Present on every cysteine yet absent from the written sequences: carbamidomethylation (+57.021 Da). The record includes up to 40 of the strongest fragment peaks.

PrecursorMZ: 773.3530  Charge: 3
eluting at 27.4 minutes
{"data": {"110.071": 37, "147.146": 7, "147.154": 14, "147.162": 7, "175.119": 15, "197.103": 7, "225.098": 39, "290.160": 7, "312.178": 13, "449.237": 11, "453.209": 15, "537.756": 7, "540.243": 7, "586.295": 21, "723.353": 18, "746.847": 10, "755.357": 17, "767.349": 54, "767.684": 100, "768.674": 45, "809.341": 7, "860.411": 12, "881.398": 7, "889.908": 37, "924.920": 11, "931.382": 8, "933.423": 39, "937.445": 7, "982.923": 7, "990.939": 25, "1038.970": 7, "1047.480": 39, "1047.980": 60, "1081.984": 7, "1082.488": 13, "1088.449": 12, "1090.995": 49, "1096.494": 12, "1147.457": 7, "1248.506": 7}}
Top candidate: HSLDSPGDQQQQHHHHHHR, very high, 99%
Error: +1.1 ppm
Share of listed intensity explained: 81%
Cleavages seen: 12 of 18
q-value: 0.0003
From protein: Uncharacterized protein JIP4 (JIP4, Q03361)
Residues: 751-769
Taxon: Saccharomyces cerevisiae
Precursor neutral mass: 2317.037 Da
Order not fixed by the main ion series: P6-D8, Q9-H13
Assigned peaks: 110.071 imm H, 175.119 y1, 197.103 a2, 225.098 b2, 312.178 y2, 449.237 y3, 453.209 b4, 540.243 b5, 586.295 y4, 723.353 y5, 746.847 y11-NH3 2+, 755.357 y11 2+, 767.349 prec-H2O 3+, 767.684 prec-NH3 3+, 809.341 b8, 860.411 y6, 881.398 y14-NH3 2+, 889.908 y14 2+, 933.423 y15 2+, 990.939 y16 2+, 1038.970 y17-NH3 2+, 1047.480 y17 2+, 1047.980 y17 2+ M+1, 1081.984 y18-H2O 2+, 1082.488 y18-NH3 2+, 1090.995 y18 2+

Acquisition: In terms of species, the sample is from Saccharomyces cerevisiae. Experimental condition: material: recombinant full-length Sgo1 with condensin holo-complex; treatment: BS3 crosslinking; extract: gel band, GluC then trypsin digest. Proteolytic enzyme: trypsin. Recorded on Orbitrap Fusion Lumos.